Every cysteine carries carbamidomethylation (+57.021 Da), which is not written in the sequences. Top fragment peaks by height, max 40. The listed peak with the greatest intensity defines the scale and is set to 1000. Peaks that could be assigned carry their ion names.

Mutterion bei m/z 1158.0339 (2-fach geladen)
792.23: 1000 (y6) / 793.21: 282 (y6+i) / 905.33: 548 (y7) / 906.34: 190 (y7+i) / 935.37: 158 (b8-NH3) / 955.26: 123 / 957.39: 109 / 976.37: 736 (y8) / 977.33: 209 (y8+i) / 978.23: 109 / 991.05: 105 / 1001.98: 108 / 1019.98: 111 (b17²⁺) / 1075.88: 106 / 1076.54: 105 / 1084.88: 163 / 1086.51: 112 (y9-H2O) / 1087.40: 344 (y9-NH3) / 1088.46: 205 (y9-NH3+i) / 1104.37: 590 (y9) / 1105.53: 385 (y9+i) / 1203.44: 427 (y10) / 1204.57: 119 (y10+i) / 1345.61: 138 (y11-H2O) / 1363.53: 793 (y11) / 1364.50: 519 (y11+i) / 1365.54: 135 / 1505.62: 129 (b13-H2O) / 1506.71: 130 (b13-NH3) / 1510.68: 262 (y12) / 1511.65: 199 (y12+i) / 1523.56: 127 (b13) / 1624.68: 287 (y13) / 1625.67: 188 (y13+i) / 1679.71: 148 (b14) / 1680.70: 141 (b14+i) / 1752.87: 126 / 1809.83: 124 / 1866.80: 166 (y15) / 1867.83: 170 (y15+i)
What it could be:
  ATYINQNFCVQALRETEEE (99%)
Explained intensity: 87%
Bonds covered: 11 of 18
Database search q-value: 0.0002
Protein match: Eukaryotic translation initiation factor 3 subunit D (moe1, O94236)
Residues: 333-351
Taxon: Schizosaccharomyces pombe
Observed mass: 2314.053 Da

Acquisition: The sample comes from Schizosaccharomyces pombe OY26. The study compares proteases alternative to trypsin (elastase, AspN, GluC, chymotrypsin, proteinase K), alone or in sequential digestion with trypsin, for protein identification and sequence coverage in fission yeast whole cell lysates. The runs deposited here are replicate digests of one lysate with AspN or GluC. The sample: strain: oy26; material: whole cell lysate; extract: in-gel digest with GluC. Proteolysis: Glu-C. Which instrument and fragmentation? LTQ Orbitrap Elite and CID. Fragment m/z values are accurate only to about 0.5.